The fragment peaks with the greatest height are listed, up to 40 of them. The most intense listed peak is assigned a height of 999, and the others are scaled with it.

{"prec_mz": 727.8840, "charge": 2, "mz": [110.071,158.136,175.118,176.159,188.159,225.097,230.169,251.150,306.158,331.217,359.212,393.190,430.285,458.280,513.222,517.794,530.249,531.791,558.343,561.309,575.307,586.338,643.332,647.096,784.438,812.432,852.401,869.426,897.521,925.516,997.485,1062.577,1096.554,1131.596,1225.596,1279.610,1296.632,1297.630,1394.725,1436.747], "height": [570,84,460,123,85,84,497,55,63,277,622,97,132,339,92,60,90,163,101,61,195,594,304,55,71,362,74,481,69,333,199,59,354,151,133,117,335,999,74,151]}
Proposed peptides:
- (+229.16)-EVQPELHSMR (high)
Precursor mass error: -1.1 ppm | Share of listed intensity explained: 75% | Cleavages seen: 8 of 9 | From protein: Enoyl reductase (ER) domain-containing protein (NEMVEDRAFT_v1g86996, A7RMP3) | Residues: 31-40 | Organism: Nematostella vectensis | Measured neutral mass: 1453.753 Da | Stretches of unproven order: P4-E5
Ion assignments: {"110.071": "imm H", "175.118": "y1+", "225.097": "int HS", "230.169": "cleaved tag", "251.150": "int LH", "306.158": "y2+", "331.217": "a1+", "359.212": "b1+", "393.190": "y3+", "430.285": "a2+", "458.280": "b2+", "513.222": "y4-NH3+", "530.249": "y4+", "531.791": "b7++", "558.343": "a3+", "575.307": "b8++", "586.338": "b3+", "643.332": "y5+", "784.438": "a5+", "812.432": "b5+", "852.401": "y7-NH3+", "869.426": "y7+", "897.521": "a6+", "925.516": "b6+", "997.485": "y8+", "1062.577": "b7+", "1096.554": "y9+", "1131.596": "b8-H2O+"}

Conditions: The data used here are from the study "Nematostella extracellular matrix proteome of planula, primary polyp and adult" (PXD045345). Sample: Nematostella vectensis. Conditions of this sample: material: decellularized mesoglea (extracellular matrix). Peptides were produced with trypsin as the protease. The measurements were made on Q Exactive.